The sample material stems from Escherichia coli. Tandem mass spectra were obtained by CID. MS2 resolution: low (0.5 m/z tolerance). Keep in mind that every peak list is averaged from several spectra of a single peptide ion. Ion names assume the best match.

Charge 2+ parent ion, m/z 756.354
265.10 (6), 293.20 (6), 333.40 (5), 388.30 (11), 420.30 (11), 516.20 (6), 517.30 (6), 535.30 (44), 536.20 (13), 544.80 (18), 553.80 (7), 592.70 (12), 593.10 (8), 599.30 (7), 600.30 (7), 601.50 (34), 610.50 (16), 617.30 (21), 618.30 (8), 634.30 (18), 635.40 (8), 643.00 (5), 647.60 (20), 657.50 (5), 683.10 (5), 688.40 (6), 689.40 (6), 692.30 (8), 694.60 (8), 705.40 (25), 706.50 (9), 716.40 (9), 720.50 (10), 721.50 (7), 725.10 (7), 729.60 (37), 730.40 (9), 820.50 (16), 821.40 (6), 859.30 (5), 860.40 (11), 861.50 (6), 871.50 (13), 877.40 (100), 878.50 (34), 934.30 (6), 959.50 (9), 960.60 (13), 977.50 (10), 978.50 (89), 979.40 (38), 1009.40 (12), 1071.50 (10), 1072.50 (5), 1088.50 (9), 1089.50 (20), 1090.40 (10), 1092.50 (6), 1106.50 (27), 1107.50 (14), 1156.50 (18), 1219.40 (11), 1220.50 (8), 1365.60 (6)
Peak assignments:
| m/z | ion |
|---|---|
| 333.40 | y2 +WK |
| 420.30 | y3 +S |
| 535.30 | y4 +D |
| 634.30 | y5 +V |
| 705.40 | y6 +A |
| 820.50 | y7 +D |
| 877.40 | y8 +G |
| 978.50 | y9 +T |
| 1106.50 | y10 +Q |
| 553.80 | y10 2+ |
| 610.50 | y11 2+ +L |
| 293.20 | b2 +EY |
| 692.30 | b6 |
| 977.50 | b9 +DAV |
| 1092.50 | b10 +D |
| 1365.60 | b12 +SW |
| 688.40 | y6-NH3 |
| 1088.50 | y10-H2O |
| 1089.50 | y10-NH3 |
| 544.80 | y10-H2O 2+ |
| 601.50 | y11-H2O 2+ |
| 388.30 | b3-H2O |
| 516.20 | b4-H2O |
| 959.50 | b9-H2O |
| 265.10 | a2 |
| 617.30 | b5-H2O or y5-NH3 |
| 860.40 | b8-H2O or y8-NH3 |
| 536.20 | y4 iso1 |
| 706.50 | y6 iso1 |
| 821.40 | y7 iso1 |
| 979.40 | y9 iso1 |
| 1090.40 | y10-NH3 iso1 |
| 1107.50 | y10 iso1 |
Candidate sequences:
1. EYLQTGDAVDSWK, probability 0.99
Calculated monoisotopic mass: 1510.6940 Da; Matched intensity: 66%; Organism: Escherichia coli